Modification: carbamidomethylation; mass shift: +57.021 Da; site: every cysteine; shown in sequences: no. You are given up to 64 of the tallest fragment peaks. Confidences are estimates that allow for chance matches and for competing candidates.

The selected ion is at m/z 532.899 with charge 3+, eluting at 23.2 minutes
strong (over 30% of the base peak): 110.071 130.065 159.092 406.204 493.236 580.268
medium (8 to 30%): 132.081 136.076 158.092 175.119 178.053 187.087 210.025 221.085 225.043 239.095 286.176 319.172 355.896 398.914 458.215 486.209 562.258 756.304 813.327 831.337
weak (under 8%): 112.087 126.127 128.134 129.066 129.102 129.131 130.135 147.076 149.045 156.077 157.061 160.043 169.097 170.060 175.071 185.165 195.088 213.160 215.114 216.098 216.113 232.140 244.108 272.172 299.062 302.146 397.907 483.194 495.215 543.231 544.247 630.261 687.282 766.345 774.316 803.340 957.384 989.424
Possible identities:
1. YGQHGSGSGWSSSSGR, 99%
PTMs: none | Molecular formula: C65H93N23O25 | Cleavages seen: 12 of 15 | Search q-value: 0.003 | Protein match: Hornerin (HRNR, Q86YZ3) | Specificity: one end was not made by the enzyme
Peak annotations:
  175.119 y1 +R
  232.140 y2 +G
  319.172 y3 +S
  406.204 y4 +S
  493.236 y5 +S
  580.268 y6 +S
  766.345 y7 +W
  486.209 b4
  543.231 b5 +G
  630.261 b6 +S
  687.282 b7 +G
  774.316 b8 +S
  831.337 b9 +G
  158.092 y1-NH3
  215.114 y2-NH3
  302.146 y3-NH3
  562.258 y6-H2O
  756.304 b8-H2O
  813.327 b9-H2O
  458.215 a4
  803.340 a9
  147.076 int. SS-CO
  157.061 int. SS-H2O
  175.071 int. SS
  195.088 int. HG
  216.113 int. GW-CO
  244.108 int. GW
  110.071 immonium H
  112.087 immonium R-NH3
  136.076 immonium Y
  159.092 immonium W

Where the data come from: Organisms in this study: Acyrthosiphon pisum and Mus musculus. The sample: material: tissue membrane protein fraction (pooled TMT mix of six tissues); tmt channels: kidney, heart, brain, liver, brown adipose tissue, white adipose tissue (2 replicates each), tissue mixture; extract: SDC-ACE enriched de-palmitoylated peptides; method: TMTpro labelling, high pH RP fractionation, Orbitrap Exploris 480, HCD; fraction: high pH fraction 02. The digest was prepared with trypsin. The technique used to fragment the peptides was HCD.